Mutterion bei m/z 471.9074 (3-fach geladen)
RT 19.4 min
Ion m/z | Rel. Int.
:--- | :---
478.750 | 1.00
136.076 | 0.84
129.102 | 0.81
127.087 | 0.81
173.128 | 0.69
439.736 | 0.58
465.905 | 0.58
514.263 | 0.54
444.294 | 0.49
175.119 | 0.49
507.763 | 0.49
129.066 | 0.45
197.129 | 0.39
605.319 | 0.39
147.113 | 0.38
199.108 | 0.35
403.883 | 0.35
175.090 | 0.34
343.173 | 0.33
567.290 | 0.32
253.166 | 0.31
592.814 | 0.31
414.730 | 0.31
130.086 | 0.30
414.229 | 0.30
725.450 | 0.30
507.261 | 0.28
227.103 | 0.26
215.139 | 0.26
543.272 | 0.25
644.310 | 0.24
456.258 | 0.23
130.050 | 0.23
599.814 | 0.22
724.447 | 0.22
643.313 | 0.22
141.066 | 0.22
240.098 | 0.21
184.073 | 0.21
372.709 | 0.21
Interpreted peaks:
175.119: y1 +R
372.709: y6²⁺
478.750: y8²⁺ +PD
543.272: y9²⁺ +E
599.814: y10²⁺ +I
465.905: parent-H2O³⁺
Likeliest peptide: QSIEPDRADNIR (0.90)
Calculated monoisotopic mass: 1412.7008 Da
Error: -0.3 ppm
Intensity explained: 17%
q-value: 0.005
Protein match: Microtubule-associated protein 9 (MAP9, Q49MG5)
Observed mass: 1412.700 Da

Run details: This sample is of Homo sapiens origin. Experimental condition: material: gel band of OGT protein; extract: SDS-PAGE in-gel trypsin digest. Enzyme: trypsin. The mass spectrometer used was Orbitrap Fusion Lumos, with HCD as the fragmentation method.